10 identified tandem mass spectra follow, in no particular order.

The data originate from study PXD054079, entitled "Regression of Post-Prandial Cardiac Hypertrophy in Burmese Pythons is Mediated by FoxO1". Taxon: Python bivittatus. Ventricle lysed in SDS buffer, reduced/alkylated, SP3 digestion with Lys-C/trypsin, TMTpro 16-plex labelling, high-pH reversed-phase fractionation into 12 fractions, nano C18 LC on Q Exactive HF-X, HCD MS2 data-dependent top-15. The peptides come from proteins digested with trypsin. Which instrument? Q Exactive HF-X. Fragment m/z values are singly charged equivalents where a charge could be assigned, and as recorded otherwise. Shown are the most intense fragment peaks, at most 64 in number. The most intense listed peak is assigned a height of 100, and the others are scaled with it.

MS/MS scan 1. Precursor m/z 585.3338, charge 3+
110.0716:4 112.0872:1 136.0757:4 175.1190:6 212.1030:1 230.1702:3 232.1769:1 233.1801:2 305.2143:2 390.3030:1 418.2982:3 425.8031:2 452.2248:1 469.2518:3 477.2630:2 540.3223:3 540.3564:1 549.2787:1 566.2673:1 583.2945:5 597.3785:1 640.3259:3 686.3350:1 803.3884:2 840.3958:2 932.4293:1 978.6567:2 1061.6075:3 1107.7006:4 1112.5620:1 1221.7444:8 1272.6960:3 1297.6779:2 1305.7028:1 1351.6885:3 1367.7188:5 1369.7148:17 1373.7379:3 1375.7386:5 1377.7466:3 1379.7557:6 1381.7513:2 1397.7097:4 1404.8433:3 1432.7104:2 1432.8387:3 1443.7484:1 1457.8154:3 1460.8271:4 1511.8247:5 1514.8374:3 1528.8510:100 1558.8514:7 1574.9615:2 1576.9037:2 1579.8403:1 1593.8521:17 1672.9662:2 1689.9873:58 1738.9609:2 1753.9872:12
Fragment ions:
m/z 175.1190: y1+ +R
m/z 418.2982: b1+ +[TMTpro]-L
m/z 425.8031: b2++ +K[TMTpro]
m/z 978.6567: b3+ +Q
m/z 1107.7006: b4+ +E
m/z 1221.7444: b5+ +N
m/z 1432.8387: b7+ +PN
m/z 469.2518: y4-CH4SO+
m/z 583.2945: y5-CH4SO+
m/z 840.3958: y7-CH4SO+
m/z 1272.6960: y8-CH4SO+
m/z 390.3030: a1+
m/z 1404.8433: a7+
m/z 1753.9872: precursor+
m/z 112.0872: Imm-R-NH3
m/z 305.2143: whole tag
Leading candidate: [TMTpro]-LK[TMTpro]QENPNM[Oxidation]R
Probability: 90%
Alternatives: none found

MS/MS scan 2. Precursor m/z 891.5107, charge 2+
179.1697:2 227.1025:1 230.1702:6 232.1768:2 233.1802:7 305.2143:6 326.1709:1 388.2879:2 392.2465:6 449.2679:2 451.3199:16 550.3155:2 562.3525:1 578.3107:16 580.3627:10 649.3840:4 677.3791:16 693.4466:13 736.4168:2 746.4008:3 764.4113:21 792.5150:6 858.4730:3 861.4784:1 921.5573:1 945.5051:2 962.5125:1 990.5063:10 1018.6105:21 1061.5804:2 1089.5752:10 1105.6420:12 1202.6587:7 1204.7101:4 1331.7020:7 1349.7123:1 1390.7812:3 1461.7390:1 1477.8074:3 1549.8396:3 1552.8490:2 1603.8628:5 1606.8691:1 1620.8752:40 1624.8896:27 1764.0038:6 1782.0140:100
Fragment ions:
m/z 451.3199: y1+ +K[TMTpro]
m/z 580.3627: y2+ +E
m/z 693.4466: y3+ +L
m/z 792.5150: y4+ +V
m/z 921.5573: y5+ +E
m/z 1018.6105: y6+ +P
m/z 1105.6420: y7+ +S
m/z 1204.7101: y8+ +V
m/z 1390.7812: y10+ +GE
m/z 392.2465: b1+ +[TMTpro]-S
m/z 449.2679: b2+ +G
m/z 578.3107: b3+ +E
m/z 677.3791: b4+ +V
m/z 764.4113: b5+ +S
m/z 990.5063: b7+ +PE
m/z 1089.5752: b8+ +V
m/z 1202.6587: b9+ +L
m/z 1331.7020: b10+ +E
m/z 562.3525: y2-H2O+
m/z 746.4008: b5-H2O+
m/z 550.3155: a3+
m/z 649.3840: a4+
m/z 736.4168: a5+
m/z 962.5125: a7+
m/z 1061.5804: a8+
m/z 1782.0140: precursor+
m/z 227.1025: int(PE)
m/z 326.1709: int(PEV)
m/z 305.2143: whole tag
Leading candidate: [TMTpro]-SGEVSPEVLEK[TMTpro]
Probability: 99%
Alternatives: none found

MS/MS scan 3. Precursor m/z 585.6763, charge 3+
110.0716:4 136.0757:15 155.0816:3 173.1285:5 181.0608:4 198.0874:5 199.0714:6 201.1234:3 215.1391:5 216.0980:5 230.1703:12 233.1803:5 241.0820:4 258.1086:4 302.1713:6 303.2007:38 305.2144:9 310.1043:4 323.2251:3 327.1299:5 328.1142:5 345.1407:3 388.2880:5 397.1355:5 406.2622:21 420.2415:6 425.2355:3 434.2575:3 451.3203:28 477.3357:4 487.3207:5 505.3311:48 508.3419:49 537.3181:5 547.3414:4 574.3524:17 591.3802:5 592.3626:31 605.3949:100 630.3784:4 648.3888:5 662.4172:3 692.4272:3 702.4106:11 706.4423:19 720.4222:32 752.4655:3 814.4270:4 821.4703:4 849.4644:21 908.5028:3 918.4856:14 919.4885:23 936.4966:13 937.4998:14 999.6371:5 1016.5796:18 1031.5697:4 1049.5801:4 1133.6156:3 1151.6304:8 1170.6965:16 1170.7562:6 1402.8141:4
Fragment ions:
m/z 451.3203: y1+ +K[TMTpro]
m/z 508.3419: y2+ +G
m/z 605.3949: y3+ +P
m/z 303.2007: y3++
m/z 706.4423: y4+ +T
m/z 406.2622: b1+ +[TMTpro]-T
m/z 505.3311: b2+ +V
m/z 592.3626: b3+ +S
m/z 720.4222: b4+ +Q
m/z 849.4644: b5+ +E
m/z 936.4966: b6+ +S
m/z 1049.5801: b7+ +L
m/z 487.3207: b2-H2O+
m/z 574.3524: b3-H2O+
m/z 702.4106: b4-H2O+
m/z 918.4856: b6-H2O+
m/z 1031.5697: b7-H2O+
m/z 477.3357: a2+
m/z 692.4272: a4+
m/z 821.4703: a5+
m/z 908.5028: a6+
m/z 155.0816: int(PG)
m/z 173.1285: int(SL-CO)
m/z 198.0874: int(SQ-H2O)
m/z 201.1234: int(SL)
m/z 215.1391: int(LT)
m/z 216.0980: int(SQ)
m/z 258.1086: int(QE)
m/z 302.1713: int(SLT)
m/z 327.1299: int(SQE-H2O)
m/z 345.1407: int(SQE)
m/z 305.2144: whole tag
m/z 937.4998: b6+ M+1
Leading candidate: [TMTpro]-TVSQESLTPGK[TMTpro]
Probability: 99%
Alternatives: none found

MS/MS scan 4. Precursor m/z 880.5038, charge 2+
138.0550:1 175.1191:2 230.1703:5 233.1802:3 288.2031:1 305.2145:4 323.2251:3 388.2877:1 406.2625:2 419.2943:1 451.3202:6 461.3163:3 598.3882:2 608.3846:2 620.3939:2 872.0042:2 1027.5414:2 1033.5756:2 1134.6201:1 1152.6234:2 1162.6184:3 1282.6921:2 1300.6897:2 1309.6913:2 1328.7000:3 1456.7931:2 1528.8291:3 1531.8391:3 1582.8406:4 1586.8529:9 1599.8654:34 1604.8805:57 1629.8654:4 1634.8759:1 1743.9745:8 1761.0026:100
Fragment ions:
m/z 451.3202: y1+ +K[TMTpro]
m/z 598.3882: y2+ +F
m/z 1152.6234: y7+
m/z 461.3163: b1+ +[TMTpro]-R
m/z 608.3846: b2+ +F
m/z 1033.5756: b6+
m/z 1162.6184: b7+ +E
m/z 1309.6913: b8+ +F
m/z 1134.6201: y7-H2O+
m/z 305.2145: whole tag
Leading candidate: [TMTpro]-RFPAQEEFK[TMTpro]
Probability: 90%
Alternatives: none found

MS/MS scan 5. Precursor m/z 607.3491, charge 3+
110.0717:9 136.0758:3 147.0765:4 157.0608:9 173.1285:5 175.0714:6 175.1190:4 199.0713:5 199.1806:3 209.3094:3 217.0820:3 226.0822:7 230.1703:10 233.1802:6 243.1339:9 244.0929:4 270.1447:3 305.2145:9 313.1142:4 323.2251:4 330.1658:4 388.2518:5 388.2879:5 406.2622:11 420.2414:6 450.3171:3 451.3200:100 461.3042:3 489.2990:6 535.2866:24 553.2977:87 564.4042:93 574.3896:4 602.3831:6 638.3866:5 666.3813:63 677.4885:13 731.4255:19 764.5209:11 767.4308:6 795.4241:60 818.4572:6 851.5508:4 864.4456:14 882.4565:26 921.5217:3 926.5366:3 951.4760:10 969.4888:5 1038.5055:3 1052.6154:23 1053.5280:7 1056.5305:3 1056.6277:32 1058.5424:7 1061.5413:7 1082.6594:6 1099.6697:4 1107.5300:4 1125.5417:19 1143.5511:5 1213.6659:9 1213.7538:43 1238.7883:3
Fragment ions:
m/z 451.3200: y1+ +K[TMTpro]
m/z 564.4042: y2+ +I
m/z 677.4885: y3+ +L
m/z 764.5209: y4+ +S
m/z 851.5508: y5+ +S
m/z 406.2622: b1+ +[TMTpro]-T
m/z 553.2977: b2+ +M[Oxidation]
m/z 666.3813: b3+ +L
m/z 795.4241: b4+ +E
m/z 882.4565: b5+ +S
m/z 969.4888: b6+ +S
m/z 1143.5511: b8+ +SS
m/z 489.2990: b2-CH4SO+
m/z 535.2866: b2-H2O+
m/z 602.3831: b3-CH4SO+
m/z 731.4255: b4-CH4SO+
m/z 818.4572: b5-CH4SO+
m/z 864.4456: b5-H2O+
m/z 951.4760: b6-H2O+
m/z 1038.5055: b7-H2O+
m/z 1125.5417: b8-H2O+
m/z 638.3866: a3+
m/z 767.4308: a4+
m/z 147.0765: int(SS-CO)
m/z 157.0608: int(SS-H2O)
m/z 175.0714: int(SS)
m/z 199.0713: int(ES-H2O)
m/z 217.0820: int(ES)
m/z 243.1339: int(LE)
m/z 330.1658: int(LES)
m/z 305.2145: whole tag
Leading candidate: [TMTpro]-TM[Oxidation]LESSSSLIK[TMTpro]
Probability: 99%
Alternatives: none found

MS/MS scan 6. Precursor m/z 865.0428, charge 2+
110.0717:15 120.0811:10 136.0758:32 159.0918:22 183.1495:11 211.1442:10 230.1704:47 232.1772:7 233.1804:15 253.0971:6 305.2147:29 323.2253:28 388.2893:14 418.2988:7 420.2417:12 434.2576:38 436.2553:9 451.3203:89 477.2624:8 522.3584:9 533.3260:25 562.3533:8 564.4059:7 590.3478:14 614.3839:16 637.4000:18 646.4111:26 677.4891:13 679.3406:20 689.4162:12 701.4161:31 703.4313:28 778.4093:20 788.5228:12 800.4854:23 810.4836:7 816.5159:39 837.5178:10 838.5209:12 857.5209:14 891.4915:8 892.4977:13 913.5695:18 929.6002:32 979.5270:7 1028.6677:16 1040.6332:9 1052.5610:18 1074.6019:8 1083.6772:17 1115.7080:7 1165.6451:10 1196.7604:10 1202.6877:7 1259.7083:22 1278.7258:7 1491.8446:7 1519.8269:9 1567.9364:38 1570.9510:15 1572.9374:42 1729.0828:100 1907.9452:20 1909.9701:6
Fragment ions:
m/z 451.3203: y1+ +K[TMTpro]
m/z 614.3839: y2+ +Y
m/z 701.4161: y3+ +S
m/z 800.4854: y4+ +V
m/z 913.5695: y5+ +I
m/z 1083.6772: y7+ +GI
m/z 1196.7604: y8+ +L
m/z 434.2576: b1+ +[TMTpro]-E
m/z 533.3260: b2+ +V
m/z 646.4111: b3+ +L
m/z 703.4313: b4+ +G
m/z 816.5159: b5+ +I
m/z 929.6002: b6+ +I
m/z 1028.6677: b7+ +V
m/z 1115.7080: b8+ +S
m/z 788.5228: a5+
m/z 1729.0828: precursor+
m/z 136.0758: Imm-Y
m/z 305.2147: whole tag
Leading candidate: [TMTpro]-EVLGIIVSYK[TMTpro]
Probability: 99%
Alternatives: none found

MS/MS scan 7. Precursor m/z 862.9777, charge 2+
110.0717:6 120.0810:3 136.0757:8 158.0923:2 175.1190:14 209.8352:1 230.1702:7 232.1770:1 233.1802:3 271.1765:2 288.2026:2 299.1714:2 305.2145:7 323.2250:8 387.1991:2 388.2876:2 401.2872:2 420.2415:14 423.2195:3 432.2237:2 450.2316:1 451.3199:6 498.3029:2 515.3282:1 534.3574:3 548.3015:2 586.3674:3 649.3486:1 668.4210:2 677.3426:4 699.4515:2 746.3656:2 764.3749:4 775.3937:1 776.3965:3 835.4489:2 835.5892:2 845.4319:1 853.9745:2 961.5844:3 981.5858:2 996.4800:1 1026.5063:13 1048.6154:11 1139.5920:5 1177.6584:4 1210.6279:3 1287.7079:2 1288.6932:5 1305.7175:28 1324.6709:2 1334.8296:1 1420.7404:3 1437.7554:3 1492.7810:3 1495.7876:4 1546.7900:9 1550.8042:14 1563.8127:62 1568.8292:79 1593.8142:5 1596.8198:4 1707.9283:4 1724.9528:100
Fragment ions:
m/z 175.1190: y1+ +R
m/z 288.2026: y2+ +L
m/z 401.2872: y3+ +L
m/z 515.3282: y4+ +N
m/z 586.3674: y5+ +A
m/z 699.4515: y6+ +L
m/z 961.5844: y8+ +VY
m/z 1048.6154: y9+ +S
m/z 1177.6584: y10+ +E
m/z 1305.7175: y11+ +Q
m/z 420.2415: b1+ +[TMTpro]-D
m/z 548.3015: b2+ +Q
m/z 677.3426: b3+ +E
m/z 764.3749: b4+ +S
m/z 1026.5063: b6+ +VY
m/z 1139.5920: b7+ +L
m/z 1210.6279: b8+ +A
m/z 1324.6709: b9+ +N
m/z 1437.7554: b10+ +L
m/z 158.0923: y1-NH3+
m/z 271.1765: y2-NH3+
m/z 498.3029: y4-NH3+
m/z 1287.7079: y11-H2O+
m/z 1288.6932: y11-NH3+
m/z 746.3656: b4-H2O+
m/z 845.4319: b5-H2O+
m/z 1420.7404: b10-NH3+
m/z 649.3486: a3+
m/z 853.9745: precursor-H2O++
m/z 1724.9528: precursor+
m/z 299.1714: int(LAN)
m/z 136.0757: Imm-Y
m/z 305.2145: whole tag
Leading candidate: [TMTpro]-DQESVYLANLLR
Probability: 99%
Alternatives: none found

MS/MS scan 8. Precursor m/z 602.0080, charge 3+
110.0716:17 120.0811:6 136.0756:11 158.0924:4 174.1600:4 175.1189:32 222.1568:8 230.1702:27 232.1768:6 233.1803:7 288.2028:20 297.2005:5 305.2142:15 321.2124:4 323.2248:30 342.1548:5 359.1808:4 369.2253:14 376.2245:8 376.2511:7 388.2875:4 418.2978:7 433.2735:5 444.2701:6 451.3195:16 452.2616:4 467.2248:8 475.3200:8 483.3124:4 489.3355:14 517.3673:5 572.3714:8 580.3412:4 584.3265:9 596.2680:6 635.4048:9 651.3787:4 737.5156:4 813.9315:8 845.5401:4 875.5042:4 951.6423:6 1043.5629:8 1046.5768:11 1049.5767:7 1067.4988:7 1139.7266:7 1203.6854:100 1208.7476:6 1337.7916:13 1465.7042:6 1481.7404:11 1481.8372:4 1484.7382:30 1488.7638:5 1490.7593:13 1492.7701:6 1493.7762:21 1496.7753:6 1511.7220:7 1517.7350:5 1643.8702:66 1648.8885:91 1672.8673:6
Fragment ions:
m/z 175.1189: y1+ +R
m/z 467.2248: y3+ +YE
m/z 596.2680: y4+ +E
m/z 1067.4988: y8+
m/z 737.5156: b1+ +[TMTpro]-K[TMTpro]
m/z 951.6423: b3+ +LT
m/z 1208.7476: b5+ +QE
m/z 1337.7916: b6+ +E
m/z 158.0924: y1-NH3+
m/z 136.0756: Imm-Y
m/z 305.2142: whole tag
Leading candidate: [TMTpro]-K[TMTpro]LTQEEYER
Probability: 90%
Alternatives: none found

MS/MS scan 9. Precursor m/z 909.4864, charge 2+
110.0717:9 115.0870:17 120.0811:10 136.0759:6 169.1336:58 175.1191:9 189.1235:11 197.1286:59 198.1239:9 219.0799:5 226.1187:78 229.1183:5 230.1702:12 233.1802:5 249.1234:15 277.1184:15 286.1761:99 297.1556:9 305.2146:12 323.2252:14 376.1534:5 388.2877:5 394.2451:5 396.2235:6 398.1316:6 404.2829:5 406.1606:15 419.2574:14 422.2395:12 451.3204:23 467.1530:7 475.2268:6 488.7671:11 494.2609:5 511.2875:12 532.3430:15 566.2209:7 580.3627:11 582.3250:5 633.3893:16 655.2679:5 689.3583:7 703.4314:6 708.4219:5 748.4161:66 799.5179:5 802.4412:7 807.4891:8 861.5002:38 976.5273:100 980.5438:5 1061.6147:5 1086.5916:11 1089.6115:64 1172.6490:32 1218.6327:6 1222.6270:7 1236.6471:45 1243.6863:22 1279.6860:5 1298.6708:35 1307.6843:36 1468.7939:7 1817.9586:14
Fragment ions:
m/z 189.1235: y2+ +VA
m/z 286.1761: y3+ +P
m/z 511.2875: y5+ +PQ
m/z 582.3250: y6+ +A
m/z 419.2574: b1+ +[TMTpro]-N
m/z 532.3430: b2+ +L
m/z 633.3893: b3+ +T
m/z 748.4161: b4+ +D
m/z 861.5002: b5+ +I
m/z 976.5273: b6+ +D
m/z 1089.6115: b7+ +L
m/z 1236.6471: b8+ +M[Oxidation]
m/z 1307.6843: b9+ +A
m/z 396.2235: y4-H2O+
m/z 494.2609: y5-NH3+
m/z 1222.6270: y12-CH4SO+
m/z 1172.6490: b8-CH4SO+
m/z 1218.6327: b8-H2O+
m/z 1243.6863: b9-CH4SO+
m/z 1468.7939: b11-CH4SO+
m/z 1061.6147: a7+
m/z 1279.6860: a9+
m/z 1817.9586: precursor+
m/z 169.1336: int(PV-CO)
m/z 197.1286: int(PV)
m/z 198.1239: int(PQ-CO)
m/z 219.0799: int(M[Oxidation]A)
m/z 226.1187: int(PQ)
m/z 229.1183: int(DI)
m/z 297.1556: int(APQ)
m/z 376.1534: int(DLM[Oxidation])
m/z 422.2395: int(PQPV)
m/z 305.2146: whole tag
Leading candidate: [TMTpro]-NLTDIDLM[Oxidation]APQPVA
Probability: 99%
Alternatives: none found

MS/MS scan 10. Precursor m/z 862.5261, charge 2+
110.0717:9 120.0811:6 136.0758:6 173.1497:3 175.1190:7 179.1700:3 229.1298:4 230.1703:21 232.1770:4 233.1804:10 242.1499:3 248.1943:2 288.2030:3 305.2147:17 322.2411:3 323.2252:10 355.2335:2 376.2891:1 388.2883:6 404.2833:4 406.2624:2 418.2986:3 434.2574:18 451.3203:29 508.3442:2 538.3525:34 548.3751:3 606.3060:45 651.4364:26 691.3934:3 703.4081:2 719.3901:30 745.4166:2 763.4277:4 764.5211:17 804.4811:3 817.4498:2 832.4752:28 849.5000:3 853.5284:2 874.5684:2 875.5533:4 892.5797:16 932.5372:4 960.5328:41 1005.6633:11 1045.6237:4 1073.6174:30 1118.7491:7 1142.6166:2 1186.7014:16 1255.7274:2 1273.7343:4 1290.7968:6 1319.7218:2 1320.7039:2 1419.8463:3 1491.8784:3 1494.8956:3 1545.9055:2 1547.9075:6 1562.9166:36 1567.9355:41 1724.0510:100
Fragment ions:
m/z 451.3203: y1+ +K[TMTpro]
m/z 538.3525: y2+ +S
m/z 651.4364: y3+ +I
m/z 764.5211: y4+ +I
m/z 892.5797: y5+ +Q
m/z 1005.6633: y6+ +I
m/z 1118.7491: y7+ +I
m/z 1290.7968: y9+ +GD
m/z 434.2574: b1+ +[TMTpro]-E
m/z 606.3060: b3+ +GD
m/z 719.3901: b4+ +I
m/z 832.4752: b5+ +I
m/z 960.5328: b6+ +Q
m/z 1073.6174: b7+ +I
m/z 1186.7014: b8+ +I
m/z 1273.7343: b9+ +S
m/z 874.5684: y5-H2O+
m/z 875.5533: y5-NH3+
m/z 1255.7274: b9-H2O+
m/z 406.2624: a1+
m/z 691.3934: a4+
m/z 804.4811: a5+
m/z 932.5372: a6+
m/z 1045.6237: a7+
m/z 853.5284: precursor-H2O++
m/z 1724.0510: precursor+
m/z 242.1499: int(IQ)
m/z 355.2335: int(IIQ)
m/z 305.2147: whole tag
Leading candidate: [TMTpro]-EGDIIQIISK[TMTpro]
Probability: 99%
Alternatives: none found